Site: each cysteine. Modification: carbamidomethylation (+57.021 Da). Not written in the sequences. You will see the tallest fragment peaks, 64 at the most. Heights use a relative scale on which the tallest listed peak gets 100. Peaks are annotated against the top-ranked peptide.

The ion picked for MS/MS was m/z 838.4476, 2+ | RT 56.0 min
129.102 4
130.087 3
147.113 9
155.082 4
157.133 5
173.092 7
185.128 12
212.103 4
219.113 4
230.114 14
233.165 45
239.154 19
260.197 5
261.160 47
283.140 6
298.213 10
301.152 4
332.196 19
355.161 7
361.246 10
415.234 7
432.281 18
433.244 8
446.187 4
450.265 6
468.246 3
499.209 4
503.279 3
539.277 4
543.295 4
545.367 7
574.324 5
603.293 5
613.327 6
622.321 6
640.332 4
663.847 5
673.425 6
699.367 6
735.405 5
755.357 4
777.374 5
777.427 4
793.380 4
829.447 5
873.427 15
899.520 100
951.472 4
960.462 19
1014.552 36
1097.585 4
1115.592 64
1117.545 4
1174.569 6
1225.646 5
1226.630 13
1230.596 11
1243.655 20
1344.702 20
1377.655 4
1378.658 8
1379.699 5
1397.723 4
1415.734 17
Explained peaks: 129.102 is y(1)-H2O; 130.087 is y(1)-NH3; 147.113 is y(1); 155.082 is AT-H2O internal; 157.133 is IA-CO internal; 173.092 is AT internal; 185.128 is IA internal; 212.103 is TQ-H2O internal; 219.113 is FA internal; 230.114 is TQ internal; 233.165 is a(2); 260.197 is y(2); 261.160 is b(2); 283.140 is ATQ-H2O internal; 301.152 is ATQ internal; 332.196 is b(3); 355.161 is PEQ internal; 361.246 is y(3); 415.234 is b(4)-H2O; 432.281 is y(4); 433.244 is b(4); 446.187 is TQTD internal; 450.265 is y(8)++; 468.246 is PEQI internal; 543.295 is b(5)-H2O; 545.367 is y(5); 613.327 is y(11)-H2O++; 640.332 is PEQIAT internal; 663.847 is y(12)-H2O++; 673.425 is y(6); 699.367 is y(13)-H2O++; 777.374 is b(7); 829.447 is p-H2O++; 899.520 is y(8); 1014.552 is y(9); 1097.585 is y(10)-H2O; 1115.592 is y(10); 1225.646 is y(11)-H2O; 1226.630 is y(11)-NH3; 1243.655 is y(11); 1344.702 is y(12); 1397.723 is y(13)-H2O; 1415.734 is y(13)
Candidate: LFATQTDPEQIATIK - high
Elemental formula: C75H122N18O25; Calculated monoisotopic mass: 1674.8829 Da; Error: -1.3 ppm; Bonds covered: 12 of 14; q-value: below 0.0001; From protein: Nucleoporin Nup159/Nup146 N-terminal domain-containing protein (SMACR_04904, A0A8S8ZPS7); Taxon: Sordaria macrospora; Precursor neutral mass: 1674.881 Da

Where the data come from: Taxon: Sordaria macrospora. Experimental condition: strain: R19027 (wild type); genotype: wild type; genome: PRJNA391581; material: mycelium; time: 7 days; medium: BMM liquid medium; method: trypsin digestion, pH 8. For digestion, trypsin was used.